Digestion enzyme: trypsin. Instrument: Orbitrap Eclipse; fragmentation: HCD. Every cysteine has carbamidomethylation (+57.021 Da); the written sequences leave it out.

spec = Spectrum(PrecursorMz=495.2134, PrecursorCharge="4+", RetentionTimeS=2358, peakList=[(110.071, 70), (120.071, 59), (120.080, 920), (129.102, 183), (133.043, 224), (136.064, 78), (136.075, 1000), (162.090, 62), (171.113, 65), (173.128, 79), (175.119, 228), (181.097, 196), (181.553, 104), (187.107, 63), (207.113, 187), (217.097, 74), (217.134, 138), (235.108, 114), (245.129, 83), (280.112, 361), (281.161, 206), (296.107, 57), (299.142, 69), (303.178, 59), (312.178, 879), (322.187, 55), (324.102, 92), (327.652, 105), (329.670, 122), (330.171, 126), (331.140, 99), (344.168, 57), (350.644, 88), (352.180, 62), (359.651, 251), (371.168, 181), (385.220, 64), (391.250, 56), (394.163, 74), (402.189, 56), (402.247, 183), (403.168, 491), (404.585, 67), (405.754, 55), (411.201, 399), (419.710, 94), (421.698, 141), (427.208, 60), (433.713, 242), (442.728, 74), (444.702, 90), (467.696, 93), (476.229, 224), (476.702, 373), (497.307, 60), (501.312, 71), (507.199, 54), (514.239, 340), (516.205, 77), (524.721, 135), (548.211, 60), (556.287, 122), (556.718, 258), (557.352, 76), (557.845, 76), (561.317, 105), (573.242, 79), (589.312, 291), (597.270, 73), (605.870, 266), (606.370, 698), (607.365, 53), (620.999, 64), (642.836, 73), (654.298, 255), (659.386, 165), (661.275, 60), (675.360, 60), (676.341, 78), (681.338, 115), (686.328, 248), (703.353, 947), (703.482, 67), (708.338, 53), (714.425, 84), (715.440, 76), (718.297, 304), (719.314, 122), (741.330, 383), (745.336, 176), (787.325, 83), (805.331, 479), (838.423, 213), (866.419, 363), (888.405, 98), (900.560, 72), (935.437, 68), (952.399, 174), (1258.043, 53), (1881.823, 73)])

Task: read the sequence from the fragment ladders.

In neutral form, the 4+ precursor at m/z 495.2134 has a mass of 1976.824 Da.

The y-ion series, read from the C-terminus, with a start of 19.018 (water plus a proton):
y1 175.119: +156.101 = R
y2 312.178: +137.059 = H
y3 427.208: +115.030 = D
y4 514.239: +87.031 = S
y5 661.275: +147.036 = M(+15.99)
y6 718.297: +57.022 = G
y7 805.331: +87.034 = S
y8 952.399: +147.068 = F
From the final y ion to the full peptide (MH+): 1025.43 = a gap (residues unknown)

b ladder as read from the N-terminus, with a proton (1.007) as the base:
b 476.229: +475.222 = a gap (residues unknown)
b 589.312: +113.083 = L/I
b 703.353: +114.041 = N
b 866.419: +163.066 = Y

The complement of y 952.399 lies 160.02 from b 866.419: C(+57.02)

From these steps alone: <gap 475.222>LNYCFSGM(+15.99)SDHR. L = Leu or Ile.

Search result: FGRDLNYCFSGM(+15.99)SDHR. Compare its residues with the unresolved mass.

The gap of 475.222 is FGRD, calculated 475.218.
Peptide mass: 1976.826 Da (calculated).

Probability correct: 99%
Assigned peaks:
* 175.119 = y1
* 312.178 = y2
* 427.208 = y3
* 514.239 = y4
* 661.275 = y5
* 331.140 = y5^2
* 718.297 = y6
* 359.651 = y6^2
* 805.331 = y7
* 403.168 = y7^2
* 952.399 = y8
* 476.702 = y8^2
* 556.718 = y9^2
* 476.229 = b4
* 589.312 = b5
* 703.353 = b6
* 352.180 = b6^2
* 866.419 = b7
* 433.713 = b7^2
* 299.142 = y5-64^2
* 654.298 = y6-64
* 327.652 = y6-64^2
* 350.644 = y6-18^2
* 741.330 = y7-64
* 787.325 = y7-18
* 371.168 = y7-64^2
* 394.163 = y7-18^2
* 888.405 = y8-64
* 444.702 = y8-64^2
* 467.696 = y8-18^2
* 524.721 = y9-64^2
* 548.211 = y9-17^2
* 344.168 = b3-17
* 686.328 = b6-17
* 561.317 = a5
* 675.360 = a6
* 838.423 = a7
* 207.113 = internal FS-28
* 217.097 = internal FS-18
* 235.108 = internal FS
* 296.107 = internal YC-28
* 324.102 = internal YC
* 385.220 = internal RDL
* 110.071 = immonium H
* 120.080 = immonium F
* 133.043 = immonium C(cam)
* 136.075 = immonium Y